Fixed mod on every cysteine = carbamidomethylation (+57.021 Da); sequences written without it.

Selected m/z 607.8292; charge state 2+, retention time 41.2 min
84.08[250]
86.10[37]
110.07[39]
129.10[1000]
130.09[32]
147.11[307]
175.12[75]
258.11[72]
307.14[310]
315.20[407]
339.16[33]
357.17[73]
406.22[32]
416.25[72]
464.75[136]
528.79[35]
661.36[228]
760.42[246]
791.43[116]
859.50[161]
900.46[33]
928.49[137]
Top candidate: SAKHDFITPAK
Assignment confidence: 0.99
PTMs: none
Formula: C55H87N15O16
Precursor mass error: -1.4 ppm
Bond coverage: 6 of 10
Taxon: Pseudomonas putida
Stretches of unproven order: S1-A2, D5-I7, P9-A10
Peak annotations: immonium K-NH3 84.08; immonium L/I 86.10; immonium H 110.07; y1-H2O 129.10; y1-NH3 130.09; y1 147.11; y3 315.20; b4-H2O 406.22; y4 416.25; y8++ 464.75; y9++ 528.79; y7 791.43; b8 900.46; y8 928.49

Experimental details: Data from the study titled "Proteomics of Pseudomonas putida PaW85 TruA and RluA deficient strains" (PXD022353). Sample organism: Pseudomonas putida KT2440. Sample conditions: strain: PaW85 (KT2440 isogenic); material: whole cells; genotype: rluA deletion; medium: M9 glucose + casamino acids; time: mid-log phase. The peptides result from digestion with trypsin. Instrument of acquisition: LTQ Orbitrap XL.